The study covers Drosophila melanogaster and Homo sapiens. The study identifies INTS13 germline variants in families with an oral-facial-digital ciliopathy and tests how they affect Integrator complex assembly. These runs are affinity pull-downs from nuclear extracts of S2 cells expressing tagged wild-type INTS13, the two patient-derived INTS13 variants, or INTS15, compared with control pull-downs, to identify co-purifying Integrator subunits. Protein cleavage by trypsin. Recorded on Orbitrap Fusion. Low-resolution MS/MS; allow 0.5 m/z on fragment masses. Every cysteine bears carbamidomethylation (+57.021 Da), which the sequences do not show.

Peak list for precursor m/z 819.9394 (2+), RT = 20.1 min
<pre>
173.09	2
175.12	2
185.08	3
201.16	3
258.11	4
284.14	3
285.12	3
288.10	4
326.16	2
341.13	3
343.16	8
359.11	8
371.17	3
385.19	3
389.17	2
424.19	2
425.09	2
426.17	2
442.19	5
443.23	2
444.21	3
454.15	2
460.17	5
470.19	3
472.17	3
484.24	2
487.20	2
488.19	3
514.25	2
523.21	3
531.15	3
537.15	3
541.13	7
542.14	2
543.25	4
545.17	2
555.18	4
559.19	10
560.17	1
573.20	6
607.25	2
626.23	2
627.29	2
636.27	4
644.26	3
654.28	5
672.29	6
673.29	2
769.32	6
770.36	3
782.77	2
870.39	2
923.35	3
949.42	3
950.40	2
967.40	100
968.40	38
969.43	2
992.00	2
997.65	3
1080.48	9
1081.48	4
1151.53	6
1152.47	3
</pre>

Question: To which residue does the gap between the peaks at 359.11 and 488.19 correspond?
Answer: Gap 129.08: glutamate (E), residue mass 129.04.

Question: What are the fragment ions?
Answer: y3 +PAR = 343.16, y4 +V = 442.19, y5 +T = 543.25, y9 = 967.40, y10 +I = 1080.48, y11 +A = 1151.53, b2 +VT = 201.16, b4 +TG = 359.11, b5 +E = 488.19, b6 +A = 559.19, y4-H2O = 424.19, b3-H2O = 284.14, b4-H2O = 341.13, b5-H2O = 470.19, b6-H2O = 541.13, a2 = 173.09, a5 = 460.17, a6 = 531.15, a7 = 644.26, y4 M+1 = 443.23, b6-H2O M+1 = 542.14, b6 M+1 = 560.17, y9 M+1 = 968.40, y10 M+1 = 1081.48, y11 M+1 = 1152.47

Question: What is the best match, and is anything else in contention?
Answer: VTTGEAIPTPETVPAR
Estimated confidence: very strong, 99%
Next best: none in contention

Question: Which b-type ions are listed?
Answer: b2, b4, b5 and b6.

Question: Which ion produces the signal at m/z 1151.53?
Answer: The ion y11 gives the peak at m/z 1151.53; it corresponds to the last 11 residues (AIPTPETVPAR), charge 1+.

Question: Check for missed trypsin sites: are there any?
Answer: Count: 0.

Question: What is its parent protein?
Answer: Endosulfine, isoform A (endos, Q9VUB8, Drosophila melanogaster), residues 89 to 104.